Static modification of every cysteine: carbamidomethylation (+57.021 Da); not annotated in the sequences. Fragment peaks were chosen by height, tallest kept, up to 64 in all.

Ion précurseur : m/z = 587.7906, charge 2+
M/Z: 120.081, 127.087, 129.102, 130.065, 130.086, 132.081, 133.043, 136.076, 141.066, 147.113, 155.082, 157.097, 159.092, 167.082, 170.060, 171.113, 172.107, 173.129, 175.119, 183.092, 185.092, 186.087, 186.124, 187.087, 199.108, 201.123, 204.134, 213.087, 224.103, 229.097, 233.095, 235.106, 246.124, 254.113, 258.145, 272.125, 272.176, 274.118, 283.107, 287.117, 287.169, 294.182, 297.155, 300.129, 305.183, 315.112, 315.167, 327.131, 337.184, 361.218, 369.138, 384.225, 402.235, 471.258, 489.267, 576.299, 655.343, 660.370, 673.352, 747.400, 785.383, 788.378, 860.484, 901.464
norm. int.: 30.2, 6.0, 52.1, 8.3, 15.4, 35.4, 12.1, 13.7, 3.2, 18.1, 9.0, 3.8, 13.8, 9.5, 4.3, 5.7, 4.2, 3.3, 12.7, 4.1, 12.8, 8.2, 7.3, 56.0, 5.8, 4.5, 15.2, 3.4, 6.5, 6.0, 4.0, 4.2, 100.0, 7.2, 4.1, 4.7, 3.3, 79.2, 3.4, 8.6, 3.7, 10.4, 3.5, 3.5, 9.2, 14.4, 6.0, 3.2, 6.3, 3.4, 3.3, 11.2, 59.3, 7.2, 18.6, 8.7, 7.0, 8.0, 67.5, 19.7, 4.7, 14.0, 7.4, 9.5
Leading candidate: SWIDPSSPTGK - 99%
Chemical formula: C52H79N13O18
Precursor error: +0.0 ppm
Bond coverage: 9 of 10
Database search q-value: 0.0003
Source protein: Oligopeptidase F (pepF, Q73JD6)
Position in protein: 148-158
Stretches of unproven order: S1-W2
Identified fragments:
* 129.102 = y1-H2O+
* 130.086 = y1-NH3+
* 147.113 = y1+
* 157.097 = int PS-CO
* 159.092 = imm. W
* 167.082 = int PS-H2O
* 171.113 = int PT-CO
* 185.092 = int PS
* 186.124 = y2-H2O+
* 199.108 = int PT
* 204.134 = y2+
* 213.087 = int DP
* 246.124 = a2+
* 254.113 = int PSS-H2O
* 272.125 = int PSS
* 274.118 = b2+
* 287.169 = y3-H2O+
* 305.183 = y3+
* 337.184 = y7++
* 384.225 = y4-H2O+
* 402.235 = y4+
* 471.258 = y5-H2O+
* 489.267 = y5+
* 576.299 = y6+
* 655.343 = y7-H2O+
* 673.352 = y7+
* 788.378 = y8+
* 901.464 = y9+

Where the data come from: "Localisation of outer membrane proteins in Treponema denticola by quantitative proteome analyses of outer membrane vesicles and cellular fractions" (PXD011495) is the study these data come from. The sample originates from Treponema denticola ATCC 35405. Experimental condition: strain: ATCC 35405. Cleaved with trypsin. Measured on Q Exactive (HCD).